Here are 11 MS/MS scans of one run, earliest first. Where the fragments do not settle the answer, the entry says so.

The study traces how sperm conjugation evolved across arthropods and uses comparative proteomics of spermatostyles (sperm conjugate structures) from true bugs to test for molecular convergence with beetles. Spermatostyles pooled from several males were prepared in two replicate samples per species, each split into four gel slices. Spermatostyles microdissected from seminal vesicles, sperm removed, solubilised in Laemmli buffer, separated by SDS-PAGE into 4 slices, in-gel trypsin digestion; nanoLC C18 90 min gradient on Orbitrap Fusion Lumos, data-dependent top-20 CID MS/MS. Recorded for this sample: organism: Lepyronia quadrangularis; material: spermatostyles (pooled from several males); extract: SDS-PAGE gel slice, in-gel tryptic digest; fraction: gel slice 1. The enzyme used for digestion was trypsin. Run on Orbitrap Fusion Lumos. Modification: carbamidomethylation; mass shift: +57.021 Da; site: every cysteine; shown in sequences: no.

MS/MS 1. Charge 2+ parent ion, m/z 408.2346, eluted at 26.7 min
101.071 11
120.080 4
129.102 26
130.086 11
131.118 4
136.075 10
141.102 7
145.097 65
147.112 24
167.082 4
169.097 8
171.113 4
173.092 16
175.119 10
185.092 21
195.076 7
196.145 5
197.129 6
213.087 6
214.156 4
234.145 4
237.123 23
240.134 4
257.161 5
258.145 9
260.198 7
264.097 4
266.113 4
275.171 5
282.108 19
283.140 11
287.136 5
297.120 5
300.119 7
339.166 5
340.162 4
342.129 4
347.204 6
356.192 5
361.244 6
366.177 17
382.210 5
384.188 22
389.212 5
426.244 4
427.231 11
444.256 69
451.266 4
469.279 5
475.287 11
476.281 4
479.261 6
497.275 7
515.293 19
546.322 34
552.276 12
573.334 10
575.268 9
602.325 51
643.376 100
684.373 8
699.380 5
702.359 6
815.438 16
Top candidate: QLPLESK selected as M+1
How sure: low
Next best: Q[Deamidated]LPLESK - very low
Deamidation and a 13C precursor both add about 1 Da.
Observed mass: 814.455 Da (M+1 peak)
Peaks accounted for for the first candidate:
101.071 11 a(1)
120.080 4 unknown
129.102 26 y(1)-H2O
130.086 11 y(1)-NH3
131.118 4 unknown
136.075 10 unknown
141.102 7 unknown
145.097 65 unknown
147.112 24 y(1)
167.082 4 unknown
169.097 8 unknown
171.113 4 unknown
173.092 16 unknown
175.119 10 unknown
185.092 21 unknown
195.076 7 unknown
196.145 5 unknown
197.129 6 unknown
213.087 6 unknown
214.156 4 a(2)
234.145 4 y(2)
237.123 23 unknown
240.134 4 unknown
257.161 5 unknown
258.145 9 unknown
260.198 7 unknown
264.097 4 unknown
266.113 4 unknown
275.171 5 unknown
282.108 19 unknown
283.140 11 unknown
287.136 5 unknown
297.120 5 unknown
300.119 7 unknown
339.166 5 unknown
340.162 4 unknown
342.129 4 unknown
347.204 6 unknown
356.192 5 unknown
361.244 6 unknown
366.177 17 unknown
382.210 5 unknown
384.188 22 unknown
389.212 5 unknown
426.244 4 unknown
427.231 11 unknown
444.256 69 unknown
451.266 4 unknown
469.279 5 unknown
475.287 11 unknown
476.281 4 y(4)
479.261 6 unknown
497.275 7 unknown
515.293 19 unknown
546.322 34 unknown
552.276 12 unknown
573.334 10 y(5)
575.268 9 unknown
602.325 51 unknown
643.376 100 unknown
684.373 8 unknown
699.380 5 unknown
702.359 6 unknown
815.438 16 unknown

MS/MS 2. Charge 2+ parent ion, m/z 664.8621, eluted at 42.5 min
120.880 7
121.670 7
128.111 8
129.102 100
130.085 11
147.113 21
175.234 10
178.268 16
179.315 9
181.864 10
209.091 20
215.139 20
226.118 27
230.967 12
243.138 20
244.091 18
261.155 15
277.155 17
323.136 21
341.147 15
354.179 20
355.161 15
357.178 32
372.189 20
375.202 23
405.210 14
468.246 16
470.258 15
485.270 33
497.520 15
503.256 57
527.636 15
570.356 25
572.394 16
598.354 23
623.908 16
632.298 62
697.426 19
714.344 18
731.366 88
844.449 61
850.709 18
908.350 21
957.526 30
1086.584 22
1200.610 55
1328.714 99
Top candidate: KNQ[Deamidated]LIVEGANNK
How sure: moderate
Next best: KN[Deamidated]QLIVEGANNK - very low
These differ only in where the modification sits.
Observed mass: 1327.710 Da
Peaks accounted for for the first candidate:
120.880 7 unknown
121.670 7 unknown
128.111 8 unknown
129.102 100 y(1)-H2O
130.085 11 y(1)-NH3
147.113 21 y(1)
175.234 10 unknown
178.268 16 unknown
179.315 9 unknown
181.864 10 unknown
209.091 20 unknown
215.139 20 unknown
226.118 27 b(2)-NH3
230.967 12 unknown
243.138 20 unknown
244.091 18 int(NQ[Deamidated])
261.155 15 y(2)
277.155 17 unknown
323.136 21 unknown
341.147 15 unknown
354.179 20 b(3)-H2O
355.161 15 b(3)-NH3
357.178 32 y(7)-H2O++
372.189 20 b(3)
375.202 23 y(3)
405.210 14 unknown
468.246 16 b(4)-NH3
470.258 15 y(9)-H2O++
485.270 33 b(4)
497.520 15 unknown
503.256 57 y(5)
527.636 15 unknown
570.356 25 a(5)
572.394 16 unknown
598.354 23 b(5)
623.908 16 unknown
632.298 62 y(6)
697.426 19 b(6)
714.344 18 y(7)-NH3
731.366 88 y(7)
844.449 61 y(8)
850.709 18 unknown
908.350 21 unknown
957.526 30 y(9)
1086.584 22 y(10)
1200.610 55 y(11)
1328.714 99 p

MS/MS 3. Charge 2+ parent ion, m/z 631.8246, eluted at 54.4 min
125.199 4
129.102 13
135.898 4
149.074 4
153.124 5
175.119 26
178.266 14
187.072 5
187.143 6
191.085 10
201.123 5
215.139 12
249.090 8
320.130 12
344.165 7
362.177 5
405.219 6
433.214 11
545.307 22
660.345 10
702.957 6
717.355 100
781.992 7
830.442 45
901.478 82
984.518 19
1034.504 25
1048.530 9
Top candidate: LTM[Oxidation]ALGDE[Methyl]QVR
How sure: high
Intensity explained: 75% | Observed mass: 1261.635 Da | Order taken from the database: L1-T2, G6-D7, E8-V10
Peaks accounted for:
125.199 4 unknown
129.102 13 unknown
135.898 4 unknown
149.074 4 unknown
153.124 5 unknown
175.119 26 y(1)
178.266 14 unknown
187.072 5 unknown
187.143 6 a(2)
191.085 10 unknown
201.123 5 unknown
215.139 12 b(2)
249.090 8 int(TM[Oxidation])
320.130 12 int(TM[Oxidation]A)
344.165 7 b(3)-H2O
362.177 5 b(3)
405.219 6 a(4)
433.214 11 b(4)
545.307 22 y(4)
660.345 10 unknown
702.957 6 unknown
717.355 100 y(6)
781.992 7 unknown
830.442 45 y(7)
901.478 82 y(8)
984.518 19 y(9)-CH4SO
1034.504 25 unknown
1048.530 9 unknown

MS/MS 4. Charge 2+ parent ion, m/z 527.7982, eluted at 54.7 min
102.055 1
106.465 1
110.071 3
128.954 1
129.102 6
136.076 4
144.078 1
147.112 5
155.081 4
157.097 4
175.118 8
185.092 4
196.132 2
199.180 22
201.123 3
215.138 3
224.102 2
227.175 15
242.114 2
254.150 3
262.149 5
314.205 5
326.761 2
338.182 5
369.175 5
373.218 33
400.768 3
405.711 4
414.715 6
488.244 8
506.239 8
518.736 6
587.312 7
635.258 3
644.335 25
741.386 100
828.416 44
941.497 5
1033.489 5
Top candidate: ILSPGVDPTR
How sure: very high
Intensity explained: 84% | Observed mass: 1053.582 Da | Order taken from the database: P8-T9
Peaks accounted for:
102.055 1 unknown
106.465 1 unknown
110.071 3 unknown
128.954 1 unknown
129.102 6 int(GV-CO)
136.076 4 unknown
144.078 1 unknown
147.112 5 unknown
155.081 4 int(PG)
157.097 4 int(GV)
175.118 8 y(1)
185.092 4 int(SP)
196.132 2 unknown
199.180 22 a(2)
201.123 3 int(LS)
215.138 3 unknown
224.102 2 int(SPG-H2O)
227.175 15 b(2)
242.114 2 int(SPG)
254.150 3 int(PGV)
262.149 5 unknown
314.205 5 b(3)
326.761 2 unknown
338.182 5 unknown
369.175 5 int(PGVD)
373.218 33 y(3)
400.768 3 unknown
405.711 4 y(8)-H2O++
414.715 6 y(8)++
488.244 8 y(4)
506.239 8 unknown
518.736 6 unknown
587.312 7 y(5)
635.258 3 unknown
644.335 25 y(6)
741.386 100 y(7)
828.416 44 y(8)
941.497 5 y(9)
1033.489 5 unknown

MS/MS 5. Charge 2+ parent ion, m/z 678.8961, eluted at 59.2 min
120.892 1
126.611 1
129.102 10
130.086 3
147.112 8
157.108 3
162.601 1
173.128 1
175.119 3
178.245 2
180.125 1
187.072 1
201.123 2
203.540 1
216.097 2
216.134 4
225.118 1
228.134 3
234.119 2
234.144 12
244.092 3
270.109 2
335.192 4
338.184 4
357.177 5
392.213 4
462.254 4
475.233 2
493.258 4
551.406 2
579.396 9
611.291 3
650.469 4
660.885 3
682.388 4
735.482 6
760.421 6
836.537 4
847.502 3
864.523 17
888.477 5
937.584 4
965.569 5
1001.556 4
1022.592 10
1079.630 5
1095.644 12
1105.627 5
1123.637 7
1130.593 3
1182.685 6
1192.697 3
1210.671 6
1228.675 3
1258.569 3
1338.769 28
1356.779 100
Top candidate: R[Methyl]PVVLVGETGTSK
How sure: low
Observed mass: 1355.778 Da
Peaks accounted for:
120.892 1 unknown
126.611 1 unknown
129.102 10 y(1)-H2O
130.086 3 y(1)-NH3
147.112 8 y(1)
157.108 3 unknown
162.601 1 unknown
173.128 1 unknown
175.119 3 unknown
178.245 2 unknown
180.125 1 unknown
187.072 1 unknown
201.123 2 unknown
203.540 1 unknown
216.097 2 unknown
216.134 4 y(2)-H2O
225.118 1 unknown
228.134 3 unknown
234.119 2 unknown
234.144 12 y(2)
244.092 3 unknown
270.109 2 unknown
335.192 4 y(3)
338.184 4 unknown
357.177 5 unknown
392.213 4 y(4)
462.254 4 unknown
475.233 2 unknown
493.258 4 y(5)
551.406 2 unknown
579.396 9 b(5)
611.291 3 unknown
650.469 4 unknown
660.885 3 unknown
682.388 4 unknown
735.482 6 b(7)
760.421 6 unknown
836.537 4 unknown
847.502 3 b(8)-NH3
864.523 17 b(8)
888.477 5 unknown
937.584 4 unknown
965.569 5 b(9)
1001.556 4 unknown
1022.592 10 b(10)
1079.630 5 unknown
1095.644 12 a(11)
1105.627 5 b(11)-H2O
1123.637 7 b(11)
1130.593 3 unknown
1182.685 6 unknown
1192.697 3 unknown
1210.671 6 b(12)
1228.675 3 unknown
1258.569 3 unknown
1338.769 28 unknown
1356.779 100 p

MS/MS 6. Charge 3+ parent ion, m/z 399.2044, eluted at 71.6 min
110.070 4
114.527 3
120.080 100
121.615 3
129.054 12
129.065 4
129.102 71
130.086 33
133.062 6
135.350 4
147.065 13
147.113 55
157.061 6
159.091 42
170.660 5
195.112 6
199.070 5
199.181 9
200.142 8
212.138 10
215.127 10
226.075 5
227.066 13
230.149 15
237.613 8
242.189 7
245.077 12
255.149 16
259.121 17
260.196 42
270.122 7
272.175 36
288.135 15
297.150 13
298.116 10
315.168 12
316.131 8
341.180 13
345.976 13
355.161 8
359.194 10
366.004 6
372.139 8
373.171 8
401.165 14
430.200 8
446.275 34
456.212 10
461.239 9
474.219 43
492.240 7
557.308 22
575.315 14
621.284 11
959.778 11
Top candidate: SK[Methyl]EDFEWLK
How sure: high
Intensity explained: 67% | Observed mass: 1194.591 Da | Order taken from the database: S1-K2
Peaks accounted for:
110.070 4 unknown
114.527 3 unknown
120.080 100 Imm-F
121.615 3 unknown
129.054 12 unknown
129.065 4 unknown
129.102 71 y(1)-H2O
130.086 33 y(1)-NH3
133.062 6 unknown
135.350 4 unknown
147.065 13 unknown
147.113 55 y(1)
157.061 6 unknown
159.091 42 Imm-W
170.660 5 unknown
195.112 6 unknown
199.070 5 unknown
199.181 9 unknown
200.142 8 unknown
212.138 10 b(2)-H2O
215.127 10 y(3)-NH3++
226.075 5 unknown
227.066 13 int(ED-H2O)
230.149 15 b(2)
237.613 8 b(4)++
242.189 7 unknown
245.077 12 int(ED)
255.149 16 unknown
259.121 17 unknown
260.196 42 y(2)
270.122 7 unknown
272.175 36 unknown
288.135 15 int(EW-CO)
297.150 13 unknown
298.116 10 int(EW-H2O)
315.168 12 unknown
316.131 8 int(EW)
341.180 13 b(3)-H2O
345.976 13 unknown
355.161 8 unknown
359.194 10 b(3)
366.004 6 unknown
372.139 8 unknown
373.171 8 unknown
401.165 14 unknown
430.200 8 unknown
446.275 34 y(3)
456.212 10 b(4)-H2O
461.239 9 unknown
474.219 43 b(4)
492.240 7 unknown
557.308 22 y(4)-H2O
575.315 14 y(4)
621.284 11 b(5)
959.778 11 unknown

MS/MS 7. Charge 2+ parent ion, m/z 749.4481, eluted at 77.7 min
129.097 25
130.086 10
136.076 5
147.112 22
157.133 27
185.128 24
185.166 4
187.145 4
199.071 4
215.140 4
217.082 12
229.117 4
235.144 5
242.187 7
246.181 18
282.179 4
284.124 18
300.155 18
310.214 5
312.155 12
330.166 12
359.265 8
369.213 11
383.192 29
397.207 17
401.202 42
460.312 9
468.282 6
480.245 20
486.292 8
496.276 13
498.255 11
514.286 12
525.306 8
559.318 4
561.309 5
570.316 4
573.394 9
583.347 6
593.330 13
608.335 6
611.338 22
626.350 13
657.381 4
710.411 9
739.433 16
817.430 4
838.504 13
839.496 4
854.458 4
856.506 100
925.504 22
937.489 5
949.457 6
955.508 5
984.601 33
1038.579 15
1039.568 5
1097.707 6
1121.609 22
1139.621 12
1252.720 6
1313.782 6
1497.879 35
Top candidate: ALDTLKPADITLVK
How sure: very high
Intensity explained: 80% | Observed mass: 1496.882 Da | Order taken from the database: A1-L2, A8-D9
Peaks accounted for:
129.097 25 unknown
130.086 10 y(1)-NH3
136.076 5 unknown
147.112 22 y(1)
157.133 27 a(2)
185.128 24 b(2)
185.166 4 unknown
187.145 4 int(TL-CO)
199.071 4 int(DT-H2O)
215.140 4 int(TL)
217.082 12 int(DT)
229.117 4 int(LD)
235.144 5 unknown
242.187 7 int(LK)
246.181 18 y(2)
282.179 4 unknown
284.124 18 int(PAD)
300.155 18 b(3)
310.214 5 unknown
312.155 12 int(LDT-H2O)
330.166 12 int(LDT)
359.265 8 y(3)
369.213 11 unknown
383.192 29 b(4)-H2O
397.207 17 int(PADI)
401.202 42 b(4)
460.312 9 y(4)
468.282 6 unknown
480.245 20 unknown
486.292 8 a(5)
496.276 13 b(5)-H2O
498.255 11 int(PADIT)
514.286 12 b(5)
525.306 8 unknown
559.318 4 unknown
561.309 5 b(11)-H2O++
570.316 4 b(11)++
573.394 9 y(5)
583.347 6 unknown
593.330 13 unknown
608.335 6 unknown
611.338 22 int(PADITL)
626.350 13 unknown
657.381 4 y(12)++
710.411 9 unknown
739.433 16 b(7)
817.430 4 unknown
838.504 13 y(8)-H2O
839.496 4 y(8)-NH3
854.458 4 unknown
856.506 100 y(8)
925.504 22 b(9)
937.489 5 unknown
949.457 6 unknown
955.508 5 unknown
984.601 33 y(9)
1038.579 15 b(10)
1039.568 5 unknown
1097.707 6 y(10)
1121.609 22 b(11)-H2O
1139.621 12 b(11)
1252.720 6 b(12)
1313.782 6 y(12)
1497.879 35 p

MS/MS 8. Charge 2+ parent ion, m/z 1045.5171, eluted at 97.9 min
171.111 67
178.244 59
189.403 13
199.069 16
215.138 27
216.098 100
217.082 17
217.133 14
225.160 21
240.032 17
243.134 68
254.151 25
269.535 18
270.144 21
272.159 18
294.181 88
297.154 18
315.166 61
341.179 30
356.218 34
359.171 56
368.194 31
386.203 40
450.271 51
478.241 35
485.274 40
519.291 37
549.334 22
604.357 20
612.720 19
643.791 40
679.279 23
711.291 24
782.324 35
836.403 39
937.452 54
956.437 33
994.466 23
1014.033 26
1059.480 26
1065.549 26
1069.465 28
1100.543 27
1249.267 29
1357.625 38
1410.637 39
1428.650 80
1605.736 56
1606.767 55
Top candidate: AVTNVPFNFYTTSEMLQK
How sure: high
Intensity explained: 27% | Observed mass: 2089.020 Da | Order taken from the database: A1-V2, P6-F9, T12-E14, M15-K18
Peaks accounted for:
171.111 67 b(2)
178.244 59 unknown
189.403 13 unknown
199.069 16 unknown
215.138 27 unknown
216.098 100 unknown
217.082 17 unknown
217.133 14 unknown
225.160 21 unknown
240.032 17 unknown
243.134 68 unknown
254.151 25 b(3)-H2O
269.535 18 unknown
270.144 21 unknown
272.159 18 b(3)
294.181 88 unknown
297.154 18 unknown
315.166 61 unknown
341.179 30 unknown
356.218 34 unknown
359.171 56 int(PFN)
368.194 31 b(4)-H2O
386.203 40 b(4)
450.271 51 unknown
478.241 35 unknown
485.274 40 b(5)
519.291 37 y(4)
549.334 22 unknown
604.357 20 unknown
612.720 19 unknown
643.791 40 unknown
679.279 23 unknown
711.291 24 unknown
782.324 35 unknown
836.403 39 y(7)
937.452 54 y(8)
956.437 33 unknown
994.466 23 unknown
1014.033 26 unknown
1059.480 26 unknown
1065.549 26 unknown
1069.465 28 unknown
1100.543 27 y(9)
1249.267 29 unknown
1357.625 38 unknown
1410.637 39 unknown
1428.650 80 unknown
1605.736 56 y(13)
1606.767 55 unknown

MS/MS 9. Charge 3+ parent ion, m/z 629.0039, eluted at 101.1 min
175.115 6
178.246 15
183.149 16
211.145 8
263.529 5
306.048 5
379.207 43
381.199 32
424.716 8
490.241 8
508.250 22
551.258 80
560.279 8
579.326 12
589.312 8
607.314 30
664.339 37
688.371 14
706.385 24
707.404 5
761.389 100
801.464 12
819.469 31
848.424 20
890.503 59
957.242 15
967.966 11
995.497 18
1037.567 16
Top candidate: unidentified
Observed mass: 1883.990 Da

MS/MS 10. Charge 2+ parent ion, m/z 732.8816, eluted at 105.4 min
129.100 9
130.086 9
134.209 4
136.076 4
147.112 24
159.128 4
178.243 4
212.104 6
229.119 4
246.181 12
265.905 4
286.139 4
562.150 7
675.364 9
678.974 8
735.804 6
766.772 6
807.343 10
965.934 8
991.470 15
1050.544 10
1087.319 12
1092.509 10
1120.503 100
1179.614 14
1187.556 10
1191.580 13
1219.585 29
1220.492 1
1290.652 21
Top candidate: DGLEEQLLAEVVK with a sodium ion in place of a proton (+21.982 Da); the site is not settled
How sure: high
Observed mass: 1463.749 Da
Peaks accounted for:
129.100 9 y(1)-H2O
130.086 9 y(1)-NH3
134.209 4 unknown
136.076 4 unknown
147.112 24 y(1)
159.128 4 unknown
178.243 4 unknown
212.104 6 unknown
229.119 4 int(EV)
246.181 12 y(2)
265.905 4 unknown
286.139 4 b(3)
562.150 7 unknown
675.364 9 y(12)++
678.974 8 unknown
735.804 6 unknown
766.772 6 unknown
807.343 10 b(7)
965.934 8 unknown
991.470 15 b(9)
1050.544 10 unknown
1087.319 12 unknown
1092.509 10 a(10)
1120.503 100 b(10)
1179.614 14 y(10)
1187.556 10 unknown
1191.580 13 a(11)
1219.585 29 b(11)
1220.492 1 unknown
1290.652 21 unknown

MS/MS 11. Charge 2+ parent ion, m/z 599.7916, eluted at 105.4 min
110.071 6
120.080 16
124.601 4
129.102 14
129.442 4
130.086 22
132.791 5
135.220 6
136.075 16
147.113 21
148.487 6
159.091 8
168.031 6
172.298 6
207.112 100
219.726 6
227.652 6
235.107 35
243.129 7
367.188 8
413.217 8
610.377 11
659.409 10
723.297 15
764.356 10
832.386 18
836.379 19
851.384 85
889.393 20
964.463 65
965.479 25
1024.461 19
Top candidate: SFLSFLDGYK + a sodium ion in place of a proton (+21.982 Da) (site open)
How sure: high
Observed mass: 1197.569 Da
Peaks accounted for:
110.071 6 unknown
120.080 16 Imm-F
124.601 4 unknown
129.102 14 y(1)-H2O
129.442 4 unknown
130.086 22 y(1)-NH3
132.791 5 unknown
135.220 6 unknown
136.075 16 Imm-Y
147.113 21 y(1)
148.487 6 unknown
159.091 8 unknown
168.031 6 unknown
172.298 6 unknown
207.112 100 a(2)
219.726 6 unknown
227.652 6 unknown
235.107 35 b(2)
243.129 7 unknown
367.188 8 unknown
413.217 8 unknown
610.377 11 unknown
659.409 10 unknown
723.297 15 unknown
764.356 10 y(6)
832.386 18 b(7)
836.379 19 unknown
851.384 85 y(7)
889.393 20 b(8)
964.463 65 y(8)
965.479 25 unknown
1024.461 19 unknown